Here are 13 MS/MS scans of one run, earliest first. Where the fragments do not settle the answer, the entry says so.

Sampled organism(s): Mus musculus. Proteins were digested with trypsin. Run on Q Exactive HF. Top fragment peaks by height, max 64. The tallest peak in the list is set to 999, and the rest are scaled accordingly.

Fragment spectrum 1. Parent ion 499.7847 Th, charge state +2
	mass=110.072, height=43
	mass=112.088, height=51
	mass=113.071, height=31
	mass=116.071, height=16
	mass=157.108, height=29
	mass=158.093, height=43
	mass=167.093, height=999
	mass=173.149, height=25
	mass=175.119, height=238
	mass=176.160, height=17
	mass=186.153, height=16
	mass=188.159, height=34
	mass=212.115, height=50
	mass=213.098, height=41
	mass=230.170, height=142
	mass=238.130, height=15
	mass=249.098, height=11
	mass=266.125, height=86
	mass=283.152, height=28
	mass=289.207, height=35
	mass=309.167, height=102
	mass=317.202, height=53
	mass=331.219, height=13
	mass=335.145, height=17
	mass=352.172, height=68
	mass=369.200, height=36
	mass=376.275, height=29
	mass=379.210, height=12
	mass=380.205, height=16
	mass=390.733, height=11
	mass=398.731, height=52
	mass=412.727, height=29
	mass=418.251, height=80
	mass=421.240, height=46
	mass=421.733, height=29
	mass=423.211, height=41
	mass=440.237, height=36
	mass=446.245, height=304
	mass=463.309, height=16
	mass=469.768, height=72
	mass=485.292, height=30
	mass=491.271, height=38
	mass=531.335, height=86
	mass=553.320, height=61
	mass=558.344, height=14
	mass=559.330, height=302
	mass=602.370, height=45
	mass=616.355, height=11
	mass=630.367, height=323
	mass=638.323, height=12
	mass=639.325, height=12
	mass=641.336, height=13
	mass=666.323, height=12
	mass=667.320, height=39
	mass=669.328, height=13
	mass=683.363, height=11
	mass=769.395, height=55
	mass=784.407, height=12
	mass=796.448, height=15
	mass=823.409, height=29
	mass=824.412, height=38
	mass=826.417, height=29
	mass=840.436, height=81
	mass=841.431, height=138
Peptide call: unidentified

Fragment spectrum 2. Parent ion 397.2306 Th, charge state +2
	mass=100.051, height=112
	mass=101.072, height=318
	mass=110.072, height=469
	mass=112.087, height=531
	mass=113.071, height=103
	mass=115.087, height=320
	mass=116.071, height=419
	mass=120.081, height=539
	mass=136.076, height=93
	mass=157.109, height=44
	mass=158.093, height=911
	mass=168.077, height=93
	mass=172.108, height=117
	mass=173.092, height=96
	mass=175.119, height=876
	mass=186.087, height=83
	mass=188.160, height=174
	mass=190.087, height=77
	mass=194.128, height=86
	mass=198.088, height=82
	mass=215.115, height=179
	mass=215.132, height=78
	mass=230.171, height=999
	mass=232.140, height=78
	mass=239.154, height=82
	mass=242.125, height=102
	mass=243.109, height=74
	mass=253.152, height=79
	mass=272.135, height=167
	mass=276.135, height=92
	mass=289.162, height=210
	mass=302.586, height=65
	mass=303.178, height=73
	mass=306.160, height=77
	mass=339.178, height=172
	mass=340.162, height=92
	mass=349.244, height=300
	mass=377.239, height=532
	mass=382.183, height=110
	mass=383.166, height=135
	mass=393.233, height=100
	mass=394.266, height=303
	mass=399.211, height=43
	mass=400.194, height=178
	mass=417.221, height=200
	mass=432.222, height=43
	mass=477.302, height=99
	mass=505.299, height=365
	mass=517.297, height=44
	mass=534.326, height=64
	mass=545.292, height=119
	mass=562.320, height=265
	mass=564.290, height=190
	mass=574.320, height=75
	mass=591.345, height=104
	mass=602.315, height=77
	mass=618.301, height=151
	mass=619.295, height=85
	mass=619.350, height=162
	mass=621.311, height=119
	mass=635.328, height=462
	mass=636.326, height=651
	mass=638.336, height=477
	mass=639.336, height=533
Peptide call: unassigned

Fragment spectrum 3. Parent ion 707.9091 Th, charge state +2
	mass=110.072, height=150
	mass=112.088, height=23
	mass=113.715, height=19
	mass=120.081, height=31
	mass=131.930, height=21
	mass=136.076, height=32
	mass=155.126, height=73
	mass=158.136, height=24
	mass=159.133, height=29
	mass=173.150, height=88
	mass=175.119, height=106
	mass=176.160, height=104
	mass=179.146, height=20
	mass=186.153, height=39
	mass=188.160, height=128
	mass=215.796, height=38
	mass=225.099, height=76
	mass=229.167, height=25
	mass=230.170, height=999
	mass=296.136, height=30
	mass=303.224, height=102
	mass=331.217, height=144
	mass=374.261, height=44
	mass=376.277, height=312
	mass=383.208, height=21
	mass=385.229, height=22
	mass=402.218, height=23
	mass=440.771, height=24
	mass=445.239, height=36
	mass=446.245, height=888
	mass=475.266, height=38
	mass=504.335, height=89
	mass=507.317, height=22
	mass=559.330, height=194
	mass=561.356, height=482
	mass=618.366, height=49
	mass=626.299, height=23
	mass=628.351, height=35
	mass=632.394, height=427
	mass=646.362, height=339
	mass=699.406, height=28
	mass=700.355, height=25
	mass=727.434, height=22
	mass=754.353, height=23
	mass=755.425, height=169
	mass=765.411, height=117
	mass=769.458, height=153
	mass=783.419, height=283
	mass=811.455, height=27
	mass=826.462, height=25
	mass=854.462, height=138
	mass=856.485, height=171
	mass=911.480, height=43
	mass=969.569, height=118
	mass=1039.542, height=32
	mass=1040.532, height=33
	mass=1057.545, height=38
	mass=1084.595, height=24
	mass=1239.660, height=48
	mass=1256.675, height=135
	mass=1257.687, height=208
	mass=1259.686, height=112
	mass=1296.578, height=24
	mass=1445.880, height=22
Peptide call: no confident match

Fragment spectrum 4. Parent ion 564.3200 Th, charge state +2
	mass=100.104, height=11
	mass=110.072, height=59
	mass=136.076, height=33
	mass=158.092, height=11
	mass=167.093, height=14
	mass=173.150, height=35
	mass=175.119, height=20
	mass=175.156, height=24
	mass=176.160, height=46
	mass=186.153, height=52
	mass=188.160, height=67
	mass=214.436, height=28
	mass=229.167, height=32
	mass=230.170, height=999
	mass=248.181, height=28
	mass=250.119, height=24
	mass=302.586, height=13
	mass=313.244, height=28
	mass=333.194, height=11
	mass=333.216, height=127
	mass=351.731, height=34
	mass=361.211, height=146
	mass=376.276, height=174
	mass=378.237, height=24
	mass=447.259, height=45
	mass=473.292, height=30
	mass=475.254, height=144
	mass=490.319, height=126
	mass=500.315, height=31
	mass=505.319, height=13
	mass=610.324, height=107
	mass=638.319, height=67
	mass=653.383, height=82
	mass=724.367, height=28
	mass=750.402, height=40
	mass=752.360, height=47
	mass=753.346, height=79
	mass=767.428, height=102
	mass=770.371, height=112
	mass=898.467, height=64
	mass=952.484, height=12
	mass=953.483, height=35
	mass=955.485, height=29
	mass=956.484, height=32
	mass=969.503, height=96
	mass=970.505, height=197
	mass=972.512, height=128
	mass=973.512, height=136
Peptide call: (+229.16)-MNQPRPR (doubtful, 30%)
Assignments: y1 at 175.119; y5 at 653.383; y6 at 767.428; b1 at 361.211; b2 at 475.254; y1-NH3 at 158.092; y6-NH3 at 750.402; a1 at 333.216; a2 at 447.259; intact tag at 230.170

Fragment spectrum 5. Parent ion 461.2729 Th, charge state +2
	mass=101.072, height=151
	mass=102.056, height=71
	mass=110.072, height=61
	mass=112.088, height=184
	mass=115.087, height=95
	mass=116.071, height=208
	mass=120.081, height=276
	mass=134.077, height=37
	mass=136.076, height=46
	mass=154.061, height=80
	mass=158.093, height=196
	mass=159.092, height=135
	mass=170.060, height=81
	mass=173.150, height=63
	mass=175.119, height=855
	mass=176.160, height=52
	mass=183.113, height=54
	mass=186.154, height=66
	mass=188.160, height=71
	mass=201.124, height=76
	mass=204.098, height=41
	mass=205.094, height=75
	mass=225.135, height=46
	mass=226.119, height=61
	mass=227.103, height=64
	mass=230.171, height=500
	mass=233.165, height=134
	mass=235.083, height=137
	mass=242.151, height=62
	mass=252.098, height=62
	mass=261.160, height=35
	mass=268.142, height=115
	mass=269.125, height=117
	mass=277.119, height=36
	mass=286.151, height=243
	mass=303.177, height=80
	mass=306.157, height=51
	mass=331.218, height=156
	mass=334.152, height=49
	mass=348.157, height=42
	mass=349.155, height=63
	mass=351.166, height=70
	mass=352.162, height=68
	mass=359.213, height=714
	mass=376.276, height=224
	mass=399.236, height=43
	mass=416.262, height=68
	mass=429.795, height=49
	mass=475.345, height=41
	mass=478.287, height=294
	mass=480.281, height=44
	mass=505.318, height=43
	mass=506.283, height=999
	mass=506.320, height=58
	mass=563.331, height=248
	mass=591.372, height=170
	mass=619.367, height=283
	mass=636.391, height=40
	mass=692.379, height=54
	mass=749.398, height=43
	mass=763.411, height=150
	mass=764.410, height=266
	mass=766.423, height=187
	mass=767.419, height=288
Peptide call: no reliable match

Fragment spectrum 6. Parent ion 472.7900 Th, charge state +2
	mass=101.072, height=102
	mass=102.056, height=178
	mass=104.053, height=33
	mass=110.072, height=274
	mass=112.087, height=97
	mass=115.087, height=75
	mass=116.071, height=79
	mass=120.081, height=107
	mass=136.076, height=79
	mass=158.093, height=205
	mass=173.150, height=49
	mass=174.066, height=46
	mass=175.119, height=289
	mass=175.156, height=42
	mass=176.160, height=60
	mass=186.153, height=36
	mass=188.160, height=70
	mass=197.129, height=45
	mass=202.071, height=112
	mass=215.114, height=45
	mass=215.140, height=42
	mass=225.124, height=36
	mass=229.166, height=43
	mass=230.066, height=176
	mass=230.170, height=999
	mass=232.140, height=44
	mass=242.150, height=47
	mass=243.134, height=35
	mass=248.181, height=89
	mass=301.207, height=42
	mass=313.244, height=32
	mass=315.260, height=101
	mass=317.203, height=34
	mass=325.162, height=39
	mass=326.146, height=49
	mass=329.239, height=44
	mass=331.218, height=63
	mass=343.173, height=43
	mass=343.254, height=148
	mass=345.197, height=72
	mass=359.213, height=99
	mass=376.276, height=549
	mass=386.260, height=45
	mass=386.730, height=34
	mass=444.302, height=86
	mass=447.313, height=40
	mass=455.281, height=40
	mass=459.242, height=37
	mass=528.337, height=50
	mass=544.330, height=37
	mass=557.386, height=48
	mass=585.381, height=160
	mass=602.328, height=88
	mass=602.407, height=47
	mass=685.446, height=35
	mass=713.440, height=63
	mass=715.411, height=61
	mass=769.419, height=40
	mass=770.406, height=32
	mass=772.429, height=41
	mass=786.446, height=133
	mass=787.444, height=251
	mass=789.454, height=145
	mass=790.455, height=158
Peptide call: no peptide assigned

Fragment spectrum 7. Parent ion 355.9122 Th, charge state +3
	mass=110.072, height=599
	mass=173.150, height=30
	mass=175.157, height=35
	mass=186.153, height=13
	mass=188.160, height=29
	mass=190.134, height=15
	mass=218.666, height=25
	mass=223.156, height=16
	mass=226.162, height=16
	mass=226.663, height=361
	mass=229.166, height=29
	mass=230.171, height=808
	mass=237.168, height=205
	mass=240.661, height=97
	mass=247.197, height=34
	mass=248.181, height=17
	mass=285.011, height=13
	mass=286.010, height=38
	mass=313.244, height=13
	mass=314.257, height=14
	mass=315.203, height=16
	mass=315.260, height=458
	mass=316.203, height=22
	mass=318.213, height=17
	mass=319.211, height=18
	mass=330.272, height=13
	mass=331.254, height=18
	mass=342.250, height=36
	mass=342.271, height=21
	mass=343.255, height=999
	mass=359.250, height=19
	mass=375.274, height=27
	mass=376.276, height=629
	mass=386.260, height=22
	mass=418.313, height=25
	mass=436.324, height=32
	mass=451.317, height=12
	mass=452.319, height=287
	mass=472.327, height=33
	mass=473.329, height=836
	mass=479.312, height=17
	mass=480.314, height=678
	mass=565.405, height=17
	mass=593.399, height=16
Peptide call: none found

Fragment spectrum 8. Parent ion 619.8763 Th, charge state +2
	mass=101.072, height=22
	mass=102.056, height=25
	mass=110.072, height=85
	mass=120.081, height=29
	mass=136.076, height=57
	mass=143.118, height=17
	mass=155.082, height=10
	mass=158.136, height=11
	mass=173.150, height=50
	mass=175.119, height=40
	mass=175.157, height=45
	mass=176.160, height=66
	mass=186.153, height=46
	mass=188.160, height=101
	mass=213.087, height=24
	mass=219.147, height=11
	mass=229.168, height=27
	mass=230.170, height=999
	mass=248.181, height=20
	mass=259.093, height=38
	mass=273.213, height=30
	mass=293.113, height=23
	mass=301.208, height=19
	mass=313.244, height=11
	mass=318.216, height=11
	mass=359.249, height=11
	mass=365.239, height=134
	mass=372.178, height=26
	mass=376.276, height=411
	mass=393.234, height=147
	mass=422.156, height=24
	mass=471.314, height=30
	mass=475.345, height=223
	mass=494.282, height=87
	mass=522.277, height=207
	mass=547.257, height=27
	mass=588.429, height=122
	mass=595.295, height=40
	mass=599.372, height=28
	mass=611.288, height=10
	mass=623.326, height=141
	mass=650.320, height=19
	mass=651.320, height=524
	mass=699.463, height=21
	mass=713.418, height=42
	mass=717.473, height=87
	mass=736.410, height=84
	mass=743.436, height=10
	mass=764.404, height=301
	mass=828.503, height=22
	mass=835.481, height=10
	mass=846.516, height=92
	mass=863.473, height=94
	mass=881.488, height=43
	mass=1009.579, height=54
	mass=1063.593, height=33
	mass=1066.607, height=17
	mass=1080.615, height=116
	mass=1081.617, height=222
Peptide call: unidentified

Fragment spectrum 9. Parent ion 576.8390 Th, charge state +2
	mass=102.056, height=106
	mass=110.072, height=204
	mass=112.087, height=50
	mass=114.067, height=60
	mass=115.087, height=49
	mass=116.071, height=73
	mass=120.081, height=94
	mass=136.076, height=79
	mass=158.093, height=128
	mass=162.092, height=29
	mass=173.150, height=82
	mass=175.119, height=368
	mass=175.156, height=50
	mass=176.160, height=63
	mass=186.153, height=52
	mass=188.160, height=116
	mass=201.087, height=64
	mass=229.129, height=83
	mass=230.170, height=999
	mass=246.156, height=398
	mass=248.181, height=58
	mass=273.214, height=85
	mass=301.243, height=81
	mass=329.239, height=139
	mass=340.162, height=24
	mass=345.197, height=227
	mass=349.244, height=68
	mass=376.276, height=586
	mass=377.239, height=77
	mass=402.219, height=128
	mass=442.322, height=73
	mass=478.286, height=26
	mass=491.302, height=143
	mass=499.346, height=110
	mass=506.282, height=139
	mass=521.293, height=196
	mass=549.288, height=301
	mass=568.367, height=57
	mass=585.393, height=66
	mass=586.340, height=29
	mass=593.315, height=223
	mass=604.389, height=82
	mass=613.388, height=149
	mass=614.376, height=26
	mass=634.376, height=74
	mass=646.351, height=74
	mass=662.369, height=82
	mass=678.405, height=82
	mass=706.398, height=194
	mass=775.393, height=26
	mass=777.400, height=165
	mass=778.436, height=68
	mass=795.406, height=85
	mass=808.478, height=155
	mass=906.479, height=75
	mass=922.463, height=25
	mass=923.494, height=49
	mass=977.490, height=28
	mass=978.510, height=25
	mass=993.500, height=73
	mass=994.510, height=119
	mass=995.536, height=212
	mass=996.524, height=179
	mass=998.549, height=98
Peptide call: no reliable match
Seems to contain ions of: (+229.16)-FESLAEAR, 2+, precursor 576.32. Ions: y1 at 175.119; y2 at 246.156; b2 at 506.282; b3 at 593.315; y6 at 646.351; b4 at 706.398; y7 at 775.393; b6 at 906.479

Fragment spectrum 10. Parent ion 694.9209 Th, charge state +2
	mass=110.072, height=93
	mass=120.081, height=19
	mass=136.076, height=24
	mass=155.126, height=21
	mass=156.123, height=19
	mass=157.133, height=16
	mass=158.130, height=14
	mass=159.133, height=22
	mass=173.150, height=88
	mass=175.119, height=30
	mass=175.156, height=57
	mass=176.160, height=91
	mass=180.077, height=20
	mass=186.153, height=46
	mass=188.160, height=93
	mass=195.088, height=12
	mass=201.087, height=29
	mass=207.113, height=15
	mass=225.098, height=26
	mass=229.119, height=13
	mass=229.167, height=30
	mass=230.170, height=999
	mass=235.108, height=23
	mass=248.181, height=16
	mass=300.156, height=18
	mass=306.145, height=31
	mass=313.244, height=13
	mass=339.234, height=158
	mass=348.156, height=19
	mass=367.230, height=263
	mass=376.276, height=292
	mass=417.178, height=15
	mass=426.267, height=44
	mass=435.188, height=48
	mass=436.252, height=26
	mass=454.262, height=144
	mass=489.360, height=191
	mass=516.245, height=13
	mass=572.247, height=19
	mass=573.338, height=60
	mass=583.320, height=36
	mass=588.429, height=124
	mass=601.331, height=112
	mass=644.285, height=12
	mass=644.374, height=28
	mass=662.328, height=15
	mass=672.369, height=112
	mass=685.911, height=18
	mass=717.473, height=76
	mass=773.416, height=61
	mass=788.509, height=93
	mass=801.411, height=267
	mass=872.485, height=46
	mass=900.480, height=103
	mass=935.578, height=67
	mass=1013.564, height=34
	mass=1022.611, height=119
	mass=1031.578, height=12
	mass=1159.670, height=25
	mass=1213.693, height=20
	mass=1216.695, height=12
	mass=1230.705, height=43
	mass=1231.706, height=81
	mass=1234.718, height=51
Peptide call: no confident match

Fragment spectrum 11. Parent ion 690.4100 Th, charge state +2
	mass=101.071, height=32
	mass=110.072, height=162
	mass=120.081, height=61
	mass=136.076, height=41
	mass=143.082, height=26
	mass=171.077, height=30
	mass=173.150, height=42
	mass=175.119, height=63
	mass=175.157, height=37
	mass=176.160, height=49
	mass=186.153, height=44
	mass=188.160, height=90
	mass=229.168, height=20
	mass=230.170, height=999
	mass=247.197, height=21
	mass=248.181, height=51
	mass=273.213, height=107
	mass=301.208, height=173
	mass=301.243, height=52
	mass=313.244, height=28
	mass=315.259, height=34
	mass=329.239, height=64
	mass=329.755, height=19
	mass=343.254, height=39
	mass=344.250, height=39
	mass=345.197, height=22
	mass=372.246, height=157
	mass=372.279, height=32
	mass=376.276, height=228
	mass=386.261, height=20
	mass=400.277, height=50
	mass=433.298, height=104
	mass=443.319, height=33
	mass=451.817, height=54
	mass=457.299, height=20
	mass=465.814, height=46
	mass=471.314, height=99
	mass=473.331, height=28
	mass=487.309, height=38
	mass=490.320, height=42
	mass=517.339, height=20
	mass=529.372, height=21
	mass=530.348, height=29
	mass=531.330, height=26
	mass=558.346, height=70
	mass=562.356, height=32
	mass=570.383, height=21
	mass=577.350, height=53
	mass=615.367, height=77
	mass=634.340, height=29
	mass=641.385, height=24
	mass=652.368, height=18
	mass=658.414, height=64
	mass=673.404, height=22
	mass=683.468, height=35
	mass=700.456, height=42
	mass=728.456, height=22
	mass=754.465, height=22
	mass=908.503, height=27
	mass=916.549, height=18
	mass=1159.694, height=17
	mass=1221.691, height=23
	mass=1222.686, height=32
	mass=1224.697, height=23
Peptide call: (+229.16)-AVASM(+15.99)IWK(+229.16) (leaning, 75%)
Assignments: y1 at 376.276; y2 at 562.356; b1 at 301.208; b2 at 400.277; b3 at 471.314; b4 at 558.346; y3-NH3 at 658.414; y6-CH4SO at 916.549; b5-CH4SO at 641.385; b6-CH4SO at 754.465; a1 at 273.213; a2 at 372.279; a3 at 443.319; a4 at 530.348; intact tag at 230.170

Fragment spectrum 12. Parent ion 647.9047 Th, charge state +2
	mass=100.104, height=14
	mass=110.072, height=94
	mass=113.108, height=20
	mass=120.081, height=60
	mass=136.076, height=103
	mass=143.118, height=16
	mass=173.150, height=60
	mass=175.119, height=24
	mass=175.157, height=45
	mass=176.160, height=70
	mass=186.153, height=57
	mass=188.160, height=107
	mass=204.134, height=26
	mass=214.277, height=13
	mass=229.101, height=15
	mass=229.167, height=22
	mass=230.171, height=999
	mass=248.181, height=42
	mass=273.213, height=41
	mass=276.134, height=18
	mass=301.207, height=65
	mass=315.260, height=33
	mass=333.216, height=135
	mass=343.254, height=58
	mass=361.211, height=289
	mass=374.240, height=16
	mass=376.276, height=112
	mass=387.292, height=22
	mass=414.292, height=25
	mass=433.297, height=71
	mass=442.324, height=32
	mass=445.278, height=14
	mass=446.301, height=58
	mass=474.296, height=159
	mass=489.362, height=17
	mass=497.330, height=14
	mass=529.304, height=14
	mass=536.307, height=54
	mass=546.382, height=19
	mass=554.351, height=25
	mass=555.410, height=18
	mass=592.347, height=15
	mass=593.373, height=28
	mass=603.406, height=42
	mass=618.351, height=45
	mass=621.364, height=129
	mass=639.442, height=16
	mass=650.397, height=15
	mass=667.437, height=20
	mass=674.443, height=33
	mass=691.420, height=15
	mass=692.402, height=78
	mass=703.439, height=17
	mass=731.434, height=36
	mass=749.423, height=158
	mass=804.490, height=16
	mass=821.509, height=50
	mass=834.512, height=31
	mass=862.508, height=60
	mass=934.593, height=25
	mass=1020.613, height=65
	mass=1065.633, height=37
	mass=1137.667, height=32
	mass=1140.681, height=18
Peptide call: (+229.16)-MLFLGQK(+229.16) (doubtful, 30%)
Assignments: y1 at 376.276; y4 at 674.443; y5 at 821.509; y6 at 934.593; b1 at 361.211; b2 at 474.296; b3 at 621.364; y5-NH3 at 804.490; a1 at 333.216; a2 at 446.301; a3 at 593.373; imm F at 120.081; intact tag at 230.171

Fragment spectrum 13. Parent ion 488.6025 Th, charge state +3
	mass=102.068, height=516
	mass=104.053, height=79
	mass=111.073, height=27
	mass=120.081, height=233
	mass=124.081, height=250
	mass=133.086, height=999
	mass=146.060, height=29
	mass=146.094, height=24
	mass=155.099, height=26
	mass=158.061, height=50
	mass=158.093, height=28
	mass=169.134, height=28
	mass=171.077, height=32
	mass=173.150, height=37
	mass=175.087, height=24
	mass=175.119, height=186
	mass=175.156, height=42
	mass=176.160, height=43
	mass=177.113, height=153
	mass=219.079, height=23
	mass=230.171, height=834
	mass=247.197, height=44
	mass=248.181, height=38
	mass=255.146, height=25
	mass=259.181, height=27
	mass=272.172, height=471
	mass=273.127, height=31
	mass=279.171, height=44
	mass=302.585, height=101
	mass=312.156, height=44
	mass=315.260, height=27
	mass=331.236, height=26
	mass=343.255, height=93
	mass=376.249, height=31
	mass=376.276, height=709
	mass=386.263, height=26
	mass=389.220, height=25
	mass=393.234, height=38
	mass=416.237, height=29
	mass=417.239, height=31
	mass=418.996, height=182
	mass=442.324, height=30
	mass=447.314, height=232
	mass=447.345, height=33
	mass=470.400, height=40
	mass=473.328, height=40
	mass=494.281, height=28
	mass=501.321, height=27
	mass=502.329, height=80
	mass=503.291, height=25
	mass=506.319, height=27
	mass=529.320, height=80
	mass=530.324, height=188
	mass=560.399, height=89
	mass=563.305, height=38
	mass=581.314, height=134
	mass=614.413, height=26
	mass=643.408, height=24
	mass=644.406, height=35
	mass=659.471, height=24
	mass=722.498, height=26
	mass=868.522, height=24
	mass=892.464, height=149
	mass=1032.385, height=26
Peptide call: no confident match